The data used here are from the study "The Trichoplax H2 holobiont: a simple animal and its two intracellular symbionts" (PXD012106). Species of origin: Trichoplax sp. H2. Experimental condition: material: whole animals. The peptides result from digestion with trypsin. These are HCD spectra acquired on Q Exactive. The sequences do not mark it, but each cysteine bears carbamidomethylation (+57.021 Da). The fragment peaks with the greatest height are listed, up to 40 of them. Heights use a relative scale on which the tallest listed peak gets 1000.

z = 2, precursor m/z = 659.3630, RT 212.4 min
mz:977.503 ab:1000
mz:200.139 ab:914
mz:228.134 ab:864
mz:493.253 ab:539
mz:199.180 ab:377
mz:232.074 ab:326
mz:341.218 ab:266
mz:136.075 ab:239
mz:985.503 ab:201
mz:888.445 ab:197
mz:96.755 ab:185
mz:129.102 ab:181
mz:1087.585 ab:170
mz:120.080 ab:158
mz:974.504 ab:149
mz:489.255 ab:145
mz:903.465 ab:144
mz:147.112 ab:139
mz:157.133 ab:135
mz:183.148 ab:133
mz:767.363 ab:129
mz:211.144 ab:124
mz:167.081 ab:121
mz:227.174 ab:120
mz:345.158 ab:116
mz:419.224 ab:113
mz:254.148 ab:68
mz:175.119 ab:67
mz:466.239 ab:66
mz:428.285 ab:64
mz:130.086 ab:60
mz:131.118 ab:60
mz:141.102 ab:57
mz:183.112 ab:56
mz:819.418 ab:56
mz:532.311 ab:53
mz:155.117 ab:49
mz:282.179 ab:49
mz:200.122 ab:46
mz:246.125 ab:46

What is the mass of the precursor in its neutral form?
First m/z − 1.00728, then × 2: 1316.711 Da.

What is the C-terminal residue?
R, that is, arginine.

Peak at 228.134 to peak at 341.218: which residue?
The two peaks differ by 113.084; this matches leucine or isoleucine (L/I), residue mass 113.084.

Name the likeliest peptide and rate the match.
NIIPIVSDQYR
Conf.: highly likely

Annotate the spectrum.
imm(Y) = 136.075; y1 = 175.119; internal IP-CO = 183.148; internal II-CO = 199.180; a2 = 200.139; internal IP = 211.144; internal II = 227.174; b2 = 228.134; b3 = 341.218; y3 = 466.239; y8++ = 489.255; y6 = 767.363; y8 = 977.503

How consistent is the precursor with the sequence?
Compared with the calculated m/z (659.3617), the error amounts to +2.0 ppm.

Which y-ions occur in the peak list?
y1, y3, y6 and y8.

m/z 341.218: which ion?
m/z 341.218 is labelled b3, which refers to the first 3 residues (NII), charge 1+.

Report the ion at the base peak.
The peak at m/z 977.503 is y8: the last 8 residues (PIVSDQYR), charge 1+.